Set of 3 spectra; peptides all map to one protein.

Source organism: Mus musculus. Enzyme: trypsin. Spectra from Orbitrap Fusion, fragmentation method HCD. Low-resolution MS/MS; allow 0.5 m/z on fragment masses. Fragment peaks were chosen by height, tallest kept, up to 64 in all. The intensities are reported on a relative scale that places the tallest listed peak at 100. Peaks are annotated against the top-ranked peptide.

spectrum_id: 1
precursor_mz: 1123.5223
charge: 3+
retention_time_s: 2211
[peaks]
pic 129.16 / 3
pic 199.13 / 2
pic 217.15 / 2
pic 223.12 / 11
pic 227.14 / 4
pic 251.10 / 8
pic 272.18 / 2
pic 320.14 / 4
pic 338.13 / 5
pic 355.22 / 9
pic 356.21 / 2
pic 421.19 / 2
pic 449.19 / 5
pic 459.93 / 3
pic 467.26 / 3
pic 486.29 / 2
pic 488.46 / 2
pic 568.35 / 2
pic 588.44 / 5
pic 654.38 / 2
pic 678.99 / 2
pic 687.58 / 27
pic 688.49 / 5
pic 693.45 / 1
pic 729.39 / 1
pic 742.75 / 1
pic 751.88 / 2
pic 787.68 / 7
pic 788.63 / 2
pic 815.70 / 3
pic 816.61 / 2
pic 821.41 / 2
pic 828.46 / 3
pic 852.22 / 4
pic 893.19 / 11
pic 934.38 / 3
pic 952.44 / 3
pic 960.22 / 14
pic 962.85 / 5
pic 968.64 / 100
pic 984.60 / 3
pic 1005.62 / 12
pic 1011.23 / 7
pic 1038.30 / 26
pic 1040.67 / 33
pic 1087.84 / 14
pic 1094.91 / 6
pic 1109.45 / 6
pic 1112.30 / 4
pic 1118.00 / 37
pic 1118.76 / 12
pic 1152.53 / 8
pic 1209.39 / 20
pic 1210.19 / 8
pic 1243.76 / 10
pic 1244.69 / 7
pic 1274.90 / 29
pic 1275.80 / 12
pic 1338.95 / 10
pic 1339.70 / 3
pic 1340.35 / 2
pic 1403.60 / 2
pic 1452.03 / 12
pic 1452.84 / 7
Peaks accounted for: 272.18 y2 +PR; 568.35 y5 +PAQ; 459.93 y8(2+) +PPR; 588.44 y11(2+) +PCG; 687.58 y13(2+) +PT; 787.68 y15(2+) +AE; 852.22 y16(2+) +E; 960.22 y18(2+) +SE; 1087.84 y21(2+) +VGV; 1152.53 y22(2+) +E; 1209.39 y23(2+) +N; 1338.95 y25(2+) +KM; 893.19 y25(3+); 1452.03 y27(2+) +PE; 1011.23 y28(3+) +E; 251.10 b2 +SY; 338.13 b3 +S; 467.26 b4 +E; 952.44 b8; 320.14 b3-H2O; 449.19 b4-H2O; 223.12 a2; 1274.90 y24(2+) or b24(2+)
Ranked matches: {"SYSEPEKMNEVGVSEEAEPTPCGPPRPAQPR": "99%"}

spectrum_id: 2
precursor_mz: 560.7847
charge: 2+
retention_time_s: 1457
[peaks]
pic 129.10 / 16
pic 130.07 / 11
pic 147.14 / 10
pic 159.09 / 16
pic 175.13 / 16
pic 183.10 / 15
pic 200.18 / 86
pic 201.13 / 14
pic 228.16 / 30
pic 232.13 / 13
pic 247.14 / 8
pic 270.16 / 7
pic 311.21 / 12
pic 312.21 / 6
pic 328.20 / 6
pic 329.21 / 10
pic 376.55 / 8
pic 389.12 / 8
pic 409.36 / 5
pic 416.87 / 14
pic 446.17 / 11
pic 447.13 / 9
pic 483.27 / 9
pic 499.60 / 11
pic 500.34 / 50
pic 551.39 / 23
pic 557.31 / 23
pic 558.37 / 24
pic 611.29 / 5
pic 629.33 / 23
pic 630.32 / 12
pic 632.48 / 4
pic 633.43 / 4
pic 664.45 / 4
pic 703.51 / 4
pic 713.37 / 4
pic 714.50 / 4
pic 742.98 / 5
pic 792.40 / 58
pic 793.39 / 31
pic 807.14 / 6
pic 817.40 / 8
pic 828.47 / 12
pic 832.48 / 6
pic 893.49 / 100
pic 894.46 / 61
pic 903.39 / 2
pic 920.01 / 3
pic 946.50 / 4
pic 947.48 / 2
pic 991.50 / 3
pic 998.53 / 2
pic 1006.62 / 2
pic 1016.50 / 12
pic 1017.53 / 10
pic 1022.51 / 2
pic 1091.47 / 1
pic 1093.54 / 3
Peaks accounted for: 175.13 y1 +R; 500.34 y4 +PVE; 629.33 y5 +E; 792.40 y6 +Y; 893.49 y7 +T; 1006.62 y8 +L; 228.16 b2 +NL; 329.21 b3 +T; 817.40 b7; 946.50 b8 +E; 483.27 y4-NH3; 611.29 y5-H2O; 311.21 b3-H2O; 200.18 a2; 630.32 y5 iso1; 793.39 y6 iso1; 894.46 y7 iso1; 947.48 b8 iso1
Ranked matches: {"NLTYEPVER": "99%"}

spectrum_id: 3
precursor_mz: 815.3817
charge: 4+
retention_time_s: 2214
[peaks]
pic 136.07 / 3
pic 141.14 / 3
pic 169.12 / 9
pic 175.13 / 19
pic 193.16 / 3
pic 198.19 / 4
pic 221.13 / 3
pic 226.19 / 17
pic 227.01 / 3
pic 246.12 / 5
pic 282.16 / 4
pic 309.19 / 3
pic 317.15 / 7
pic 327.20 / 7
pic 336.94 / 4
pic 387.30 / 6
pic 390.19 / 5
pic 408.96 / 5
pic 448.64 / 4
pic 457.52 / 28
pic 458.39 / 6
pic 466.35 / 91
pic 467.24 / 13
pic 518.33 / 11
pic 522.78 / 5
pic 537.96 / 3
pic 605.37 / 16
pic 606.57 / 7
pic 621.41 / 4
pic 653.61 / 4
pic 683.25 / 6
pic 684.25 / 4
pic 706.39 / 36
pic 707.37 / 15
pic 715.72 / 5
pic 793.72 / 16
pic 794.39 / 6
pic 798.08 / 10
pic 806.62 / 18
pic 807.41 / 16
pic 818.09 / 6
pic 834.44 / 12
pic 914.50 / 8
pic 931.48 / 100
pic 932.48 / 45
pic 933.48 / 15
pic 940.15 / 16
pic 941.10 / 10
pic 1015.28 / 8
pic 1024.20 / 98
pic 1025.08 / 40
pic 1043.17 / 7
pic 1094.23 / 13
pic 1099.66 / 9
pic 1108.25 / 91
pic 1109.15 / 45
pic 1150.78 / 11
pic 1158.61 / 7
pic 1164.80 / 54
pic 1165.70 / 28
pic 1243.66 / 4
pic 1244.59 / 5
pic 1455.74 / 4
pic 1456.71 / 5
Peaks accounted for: 175.13 y1 +R; 390.19 y3 +SQ; 518.33 y5 +GA; 605.37 y6 +S; 706.39 y7 +T; 834.44 y8 +Q; 931.48 y9 +P; 466.35 y9(2+); 522.78 y10(2+) +L; 246.12 b2 +MN; 317.15 b3 +A; 940.15 b17(2+); 1024.20 b19(2+) +PA; 1108.25 b21(2+) +PA; 1164.80 b22(2+) +L; 1150.78 y22-H2O(2+); 1015.28 b19-H2O(2+) or b19-NH3(2+); 136.07 immonium Y; 606.57 y6 iso1; 707.37 y7 iso1; 932.48 y9 iso1
Ranked matches: {"MNAVDSVHSADSRYEESPAPALPQTSGASQR": "99%"}

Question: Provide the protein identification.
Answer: Protein Shroom3 (Shroom3, Q9QXN0).